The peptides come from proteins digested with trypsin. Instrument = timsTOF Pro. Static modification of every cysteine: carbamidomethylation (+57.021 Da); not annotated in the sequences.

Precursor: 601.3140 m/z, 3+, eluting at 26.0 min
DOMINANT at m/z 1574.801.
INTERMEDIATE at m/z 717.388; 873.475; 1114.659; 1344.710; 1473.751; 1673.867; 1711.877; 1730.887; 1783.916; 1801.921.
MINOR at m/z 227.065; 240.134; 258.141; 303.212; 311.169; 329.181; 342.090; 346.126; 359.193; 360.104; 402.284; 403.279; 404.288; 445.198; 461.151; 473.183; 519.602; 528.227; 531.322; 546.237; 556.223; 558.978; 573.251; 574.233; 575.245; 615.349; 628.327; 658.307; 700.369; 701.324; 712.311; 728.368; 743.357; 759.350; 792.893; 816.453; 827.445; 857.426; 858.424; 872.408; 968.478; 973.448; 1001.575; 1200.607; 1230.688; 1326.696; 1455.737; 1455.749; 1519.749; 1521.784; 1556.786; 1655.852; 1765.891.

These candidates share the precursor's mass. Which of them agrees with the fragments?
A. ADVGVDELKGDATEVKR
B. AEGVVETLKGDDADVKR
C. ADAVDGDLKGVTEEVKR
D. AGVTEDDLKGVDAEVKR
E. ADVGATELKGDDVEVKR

Select D (AGVTEDDLKGVDAEVKR).

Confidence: confident, 99%
Fragment ions: y2 at 303.21, b4-H2O at 311.17, b4 at 329.18, int. EDD-H2O at 342.09, int. TED at 346.13, y6++ at 359.19, int. EDD at 360.10, y3 at 402.28, int. TEDD at 461.15, y4 at 531.32, b6 at 573.25, y11++ at 615.35, y6-NH3 at 700.37, y6 at 717.39, y13-H2O++ at 728.37, y7 at 816.45, y16-NH3++ at 857.43, y8 at 873.48, b10-H2O at 968.48, y9 at 1001.58, y10 at 1114.66, y12-H2O at 1326.70, y12 at 1344.71, y13-H2O at 1455.75, y13 at 1473.75, y14-H2O at 1556.79, y14 at 1574.80, y15-H2O at 1655.85, y15 at 1673.87, y16 at 1730.89, p at 1801.92